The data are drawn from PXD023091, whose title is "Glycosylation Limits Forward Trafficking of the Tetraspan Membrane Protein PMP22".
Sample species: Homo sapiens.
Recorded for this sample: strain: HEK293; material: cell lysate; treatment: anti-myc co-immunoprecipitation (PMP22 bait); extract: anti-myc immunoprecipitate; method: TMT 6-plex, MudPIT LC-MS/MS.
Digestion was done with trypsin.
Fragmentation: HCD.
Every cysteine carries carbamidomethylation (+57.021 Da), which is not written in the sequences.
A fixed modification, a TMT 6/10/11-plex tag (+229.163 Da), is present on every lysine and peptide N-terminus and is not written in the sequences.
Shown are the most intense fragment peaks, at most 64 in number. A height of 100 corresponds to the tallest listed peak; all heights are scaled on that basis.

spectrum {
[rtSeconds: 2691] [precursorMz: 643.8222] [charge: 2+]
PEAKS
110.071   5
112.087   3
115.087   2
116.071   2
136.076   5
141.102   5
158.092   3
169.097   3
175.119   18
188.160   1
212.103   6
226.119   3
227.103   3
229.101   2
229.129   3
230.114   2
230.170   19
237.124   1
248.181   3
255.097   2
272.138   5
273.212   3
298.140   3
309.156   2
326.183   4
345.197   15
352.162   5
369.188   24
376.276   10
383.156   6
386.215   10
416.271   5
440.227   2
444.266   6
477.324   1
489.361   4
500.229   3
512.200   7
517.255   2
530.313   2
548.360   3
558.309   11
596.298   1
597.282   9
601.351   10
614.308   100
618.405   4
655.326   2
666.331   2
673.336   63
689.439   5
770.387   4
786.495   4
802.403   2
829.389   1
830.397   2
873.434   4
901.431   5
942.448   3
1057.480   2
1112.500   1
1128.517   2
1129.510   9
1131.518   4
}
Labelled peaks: 175.119 is y1 +R; 386.215 is y3 +PN; 517.255 is y4 +M; 614.308 is y5 +P; 942.448 is y8 +VND; 345.197 is b1 +D; 444.266 is b2 +V; 558.309 is b3 +N; 673.336 is b4 +D; 770.387 is b5 +P; 901.431 is b6 +M; 158.092 is y1-NH3; 272.138 is y2-NH3; 369.188 is y3-NH3; 500.229 is y4-NH3; 597.282 is y5-NH3; 655.326 is b4-H2O; 416.271 is a2; 530.313 is a3; 873.434 is a6; 212.103 is int PN; 229.101 is int PM; 112.087 is imm R-NH3; 230.170 is whole tag
Sequences that fit: {"DVNDPMPNR": "99%"}
Modified residues: only the fixed ones
Monoisotopic mass: 1285.6288 Da
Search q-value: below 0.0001
Protein match: N-acetylgalactosaminyltransferase 7 (GALNT7, Q86SF2)
Position in protein: 46-54
Taxon: Homo sapiens